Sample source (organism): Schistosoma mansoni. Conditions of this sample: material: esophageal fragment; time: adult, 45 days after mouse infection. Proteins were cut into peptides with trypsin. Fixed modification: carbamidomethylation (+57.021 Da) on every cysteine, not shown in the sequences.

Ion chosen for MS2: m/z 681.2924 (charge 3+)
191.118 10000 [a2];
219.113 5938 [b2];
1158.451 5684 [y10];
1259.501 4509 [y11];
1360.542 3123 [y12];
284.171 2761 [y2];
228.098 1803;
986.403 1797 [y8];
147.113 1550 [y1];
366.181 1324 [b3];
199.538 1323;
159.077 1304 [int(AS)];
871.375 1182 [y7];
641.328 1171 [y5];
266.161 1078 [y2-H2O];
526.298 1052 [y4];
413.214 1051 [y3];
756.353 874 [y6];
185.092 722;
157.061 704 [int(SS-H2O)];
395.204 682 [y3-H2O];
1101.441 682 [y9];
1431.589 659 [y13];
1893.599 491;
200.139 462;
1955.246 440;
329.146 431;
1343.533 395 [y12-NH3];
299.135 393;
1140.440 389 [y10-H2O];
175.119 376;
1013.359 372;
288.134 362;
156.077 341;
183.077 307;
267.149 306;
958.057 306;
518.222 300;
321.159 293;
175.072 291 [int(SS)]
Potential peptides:
#1 AFFASSATTGDDDN(deam)DIEHK, 99%
Mods: deamidation on N14; Calculated monoisotopic mass: 2040.8549 Da; Mass error: +0.3 ppm; Share of listed intensity explained: 84%; Cleavages seen: 15 of 18; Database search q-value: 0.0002; Protein match: Disulfide oxidoreductase, putative (A0A3Q0KMX7); Protein positions: 696-714; Neutral mass: 2040.855 Da; Residues whose order the peaks leave open: A1-F2, A4-S6